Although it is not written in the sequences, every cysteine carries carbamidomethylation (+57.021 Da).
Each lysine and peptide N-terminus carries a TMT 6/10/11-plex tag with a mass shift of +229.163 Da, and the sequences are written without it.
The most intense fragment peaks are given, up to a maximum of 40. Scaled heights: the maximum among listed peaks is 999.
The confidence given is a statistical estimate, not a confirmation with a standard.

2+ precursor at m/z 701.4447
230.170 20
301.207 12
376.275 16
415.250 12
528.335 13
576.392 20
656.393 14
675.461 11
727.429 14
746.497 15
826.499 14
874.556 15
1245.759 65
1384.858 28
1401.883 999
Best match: ANIQAVSLK
Reliability: 90%
Competing matches: none
Theoretical neutral mass: 1400.8757 Da | Mass error: -0.6 ppm | Share of listed intensity explained: 93% | Bond coverage: 7 of 8 | Organism: Homo sapiens | Observed mass: 1400.875 Da
Ion assignments:
230.170 → intact tag
301.207 → b1
376.275 → y1
415.250 → b2
528.335 → b3
576.392 → y3
656.393 → b4
675.461 → y4
727.429 → b5
746.497 → y5
826.499 → b6
874.556 → y6
1401.883 → precursor

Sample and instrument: This sample is of Homo sapiens origin. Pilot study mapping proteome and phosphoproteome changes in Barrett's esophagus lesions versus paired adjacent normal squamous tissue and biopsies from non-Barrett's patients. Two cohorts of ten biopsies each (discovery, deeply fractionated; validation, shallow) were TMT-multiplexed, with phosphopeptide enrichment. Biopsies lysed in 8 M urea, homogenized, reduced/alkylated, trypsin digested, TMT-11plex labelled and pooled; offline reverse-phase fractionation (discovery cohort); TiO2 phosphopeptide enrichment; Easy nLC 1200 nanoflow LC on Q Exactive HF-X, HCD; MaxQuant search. Sample conditions: material: esophageal biopsy; multiplexed: Barrett's esophagus, paired adjacent normal and non-Barrett's control biopsies. Protease for the digest: trypsin. The experiment used Q Exactive HF-X as its mass spectrometer. Processing: isotope clusters collapsed and converted to charge 1; other peaks left as measured.